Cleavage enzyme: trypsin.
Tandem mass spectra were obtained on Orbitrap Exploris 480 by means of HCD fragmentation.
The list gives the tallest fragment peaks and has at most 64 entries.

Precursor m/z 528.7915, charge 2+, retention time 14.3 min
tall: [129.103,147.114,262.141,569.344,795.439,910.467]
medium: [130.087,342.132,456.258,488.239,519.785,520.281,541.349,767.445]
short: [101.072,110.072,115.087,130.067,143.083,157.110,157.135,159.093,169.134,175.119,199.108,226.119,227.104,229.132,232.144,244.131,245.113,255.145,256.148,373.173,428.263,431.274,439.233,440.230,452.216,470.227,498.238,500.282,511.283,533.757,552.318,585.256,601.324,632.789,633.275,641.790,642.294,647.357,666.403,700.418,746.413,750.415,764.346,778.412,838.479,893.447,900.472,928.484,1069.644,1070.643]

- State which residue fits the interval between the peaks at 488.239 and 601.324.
  Subtraction gives 113.085, which matches the residue mass of leucine or isoleucine (L/I) (113.084).

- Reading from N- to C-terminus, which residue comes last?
  Residue: lysine (K).

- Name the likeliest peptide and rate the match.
  RLGELPEDK (firm)

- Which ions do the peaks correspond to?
  129.103 -> y1-H2O | 130.087 -> y1-NH3 | 147.114 -> y1 | 199.108 -> int. PE-CO | 227.104 -> int. PE | 244.131 -> y2-H2O | 245.113 -> y2-NH3 | 262.141 -> y2 | 342.132 -> int. PED | 373.173 -> y3-H2O | 428.263 -> a4 | 439.233 -> b4-NH3 | 456.258 -> b4 | 470.227 -> y4-H2O | 488.239 -> y4 | 519.785 -> precursor-H2O++ | 520.281 -> precursor-NH3++ | 541.349 -> a5 | 552.318 -> b5-NH3 | 569.344 -> b5 | 601.324 -> y5 | 666.403 -> b6 | 767.445 -> a7 | 778.412 -> b7-NH3 | 795.439 -> b7 | 893.447 -> b8-NH3 | 900.472 -> y8 | 910.467 -> b8

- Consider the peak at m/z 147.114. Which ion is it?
  You are looking at y1 at m/z 147.114, which corresponds to the last residue (K), charge 1+.

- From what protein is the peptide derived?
  Pyridine nucleotide-disulfide oxidoreductase (C3Y92_12115, A0A4P6HL50, Solidesulfovibrio carbinolicus), residues 511 to 519.

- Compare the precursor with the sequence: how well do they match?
  The deviation from the calculated m/z of 528.7878 is +6.9 ppm.